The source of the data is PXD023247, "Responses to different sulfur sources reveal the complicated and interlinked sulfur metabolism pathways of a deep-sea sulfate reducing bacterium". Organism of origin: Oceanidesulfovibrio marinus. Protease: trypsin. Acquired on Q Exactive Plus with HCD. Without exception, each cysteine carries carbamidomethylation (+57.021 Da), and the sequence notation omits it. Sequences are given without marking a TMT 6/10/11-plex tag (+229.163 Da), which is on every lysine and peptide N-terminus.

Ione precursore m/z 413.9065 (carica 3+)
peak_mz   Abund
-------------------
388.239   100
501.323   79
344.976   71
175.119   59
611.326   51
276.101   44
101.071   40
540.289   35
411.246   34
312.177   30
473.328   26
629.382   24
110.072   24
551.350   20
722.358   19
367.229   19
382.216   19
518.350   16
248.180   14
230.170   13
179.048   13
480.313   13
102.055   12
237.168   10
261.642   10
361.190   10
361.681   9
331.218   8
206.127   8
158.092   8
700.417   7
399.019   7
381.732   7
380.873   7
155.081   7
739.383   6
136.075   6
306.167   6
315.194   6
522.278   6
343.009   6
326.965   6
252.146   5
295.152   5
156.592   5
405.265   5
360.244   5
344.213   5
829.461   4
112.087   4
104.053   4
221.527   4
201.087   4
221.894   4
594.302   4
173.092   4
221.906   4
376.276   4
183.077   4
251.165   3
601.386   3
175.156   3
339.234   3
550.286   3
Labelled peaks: 175.119 -> y1+ +R, 312.177 -> y2+ +H, 156.592 -> y2++, 411.246 -> y3+ +V, 206.127 -> y3++, 540.289 -> y4+ +E, 611.326 -> y5+ +A, 306.167 -> y5++, 739.383 -> y6+ +Q, 331.218 -> b1+ +T, 388.239 -> b2+ +G, 501.323 -> b3+ +I, 629.382 -> b4+ +Q, 700.417 -> b5+ +A, 829.461 -> b6+ +E, 158.092 -> y1-NH3+, 295.152 -> y2-NH3+, 522.278 -> y4-H2O+, 261.642 -> y4-H2O++, 594.302 -> y5-NH3+, 722.358 -> y6-NH3+, 361.190 -> y6-H2O++, 361.681 -> y6-NH3++, 360.244 -> a2+, 473.328 -> a3+, 601.386 -> a4+, 173.092 -> int(AE-CO), 183.077 -> int(AE-H2O), 201.087 -> int(AE), 101.071 -> imm Q, 102.055 -> imm E, 110.072 -> imm H, 112.087 -> imm R-NH3, 230.170 -> whole tag
Match: TGIQAEVHR
Confidence: confident
Modified residues: only the fixed ones; Precursor mass error: +3.4 ppm; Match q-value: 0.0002